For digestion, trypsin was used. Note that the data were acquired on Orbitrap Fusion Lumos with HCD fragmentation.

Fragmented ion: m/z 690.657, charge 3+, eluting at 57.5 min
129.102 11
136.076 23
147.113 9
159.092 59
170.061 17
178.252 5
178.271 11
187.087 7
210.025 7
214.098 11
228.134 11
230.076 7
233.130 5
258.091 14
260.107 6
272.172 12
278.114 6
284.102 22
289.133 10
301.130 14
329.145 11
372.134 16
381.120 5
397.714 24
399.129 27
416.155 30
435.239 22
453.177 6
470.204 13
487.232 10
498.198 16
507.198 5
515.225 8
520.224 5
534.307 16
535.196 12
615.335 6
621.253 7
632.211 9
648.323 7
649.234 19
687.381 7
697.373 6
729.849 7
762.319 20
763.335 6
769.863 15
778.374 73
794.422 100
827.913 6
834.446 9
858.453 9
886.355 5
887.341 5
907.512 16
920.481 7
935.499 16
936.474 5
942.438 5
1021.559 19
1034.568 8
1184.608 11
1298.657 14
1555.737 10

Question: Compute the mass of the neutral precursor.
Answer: The m/z less the proton mass (1.00728), all multiplied by 3, is 2068.949 Da.

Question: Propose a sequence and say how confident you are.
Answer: {"WNDVPC[+57.0215]NYNLPYVC[+57.0215]KK": "very strong"}

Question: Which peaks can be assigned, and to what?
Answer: y1 +K = 147.11 | y3 +C[+57.0215]K = 435.24 | y4 +V = 534.31 | y5 +Y = 697.37 | y6 +P = 794.42 | y6++ = 397.71 | y7 +L = 907.51 | y8 +N = 1021.56 | y9 +Y = 1184.61 | y10 +N = 1298.66 | y11++ +C[+57.0215] = 729.85 | y12 +P = 1555.74 | y12++ = 778.37 | y13++ +V = 827.91 | y15++ +ND = 942.44 | b2 +WN = 301.13 | b3 +D = 416.16 | b4 +V = 515.23 | b7 +PC[+57.0215]N = 886.36 | y1-H2O = 129.10 | y12-NH3++ = 769.86 | b2-NH3 = 284.10 | b3-NH3 = 399.13 | b4-NH3 = 498.20 | a4 = 487.23 | internal NL = 228.13 | internal ND = 230.08 | internal PC[+57.0215] = 258.09 | internal VC[+57.0215] = 260.11 | internal NY = 278.11 | internal C[+57.0215]K = 289.13 | internal NDV = 329.15 | internal PC[+57.0215]N = 372.13 | internal PYVC[+57.0215] = 520.22 | internal PC[+57.0215]NY = 535.20 | internal PC[+57.0215]NYNL = 762.32 | immonium Y = 136.08 | immonium W = 159.09